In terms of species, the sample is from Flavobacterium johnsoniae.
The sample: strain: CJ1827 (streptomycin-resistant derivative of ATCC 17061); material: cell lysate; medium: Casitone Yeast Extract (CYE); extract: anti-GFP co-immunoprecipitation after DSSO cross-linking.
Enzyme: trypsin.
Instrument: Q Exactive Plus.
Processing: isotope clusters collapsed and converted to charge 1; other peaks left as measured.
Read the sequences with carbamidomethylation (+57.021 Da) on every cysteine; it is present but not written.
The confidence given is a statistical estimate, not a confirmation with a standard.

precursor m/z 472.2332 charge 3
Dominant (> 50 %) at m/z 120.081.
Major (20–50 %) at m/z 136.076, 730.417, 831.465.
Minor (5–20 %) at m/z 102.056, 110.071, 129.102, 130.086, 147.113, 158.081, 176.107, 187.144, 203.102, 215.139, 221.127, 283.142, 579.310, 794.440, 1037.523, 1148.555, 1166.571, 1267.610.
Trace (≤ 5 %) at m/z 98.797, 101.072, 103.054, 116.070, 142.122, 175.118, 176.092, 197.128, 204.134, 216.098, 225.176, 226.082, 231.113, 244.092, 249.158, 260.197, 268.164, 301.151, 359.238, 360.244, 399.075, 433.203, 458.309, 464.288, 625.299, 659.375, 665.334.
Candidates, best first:
1) FTENESKN[Deamidated]GFIK	high
Modifications: deamidation on N8
Calculated monoisotopic mass: 1413.6776 Da
Mass error: +0.1 ppm
Share of listed intensity explained: 57%
Protein match: alpha-L-fucosidase (Fjoh_2040, A5FIA5)
Organism: Flavobacterium johnsoniae
Ion assignments: y1 147.113 | y2 260.197 | y3²⁺ 204.134 | y4 464.288 | y5 579.310 | y7 794.440 | y9 1037.523 | y10 1166.571 | y11 1267.610 | y1-H2O 129.102 | y1-NH3 130.086 | y10-H2O 1148.555 | y11-H2O²⁺ 625.299 | b2-H2O 231.113 | a2 221.127 | internal EN-CO 216.098 | internal EN-H2O 226.082 | internal EN 244.092 | internal KN[Deamidated]G 301.151 | imm E 102.056 | imm F 120.081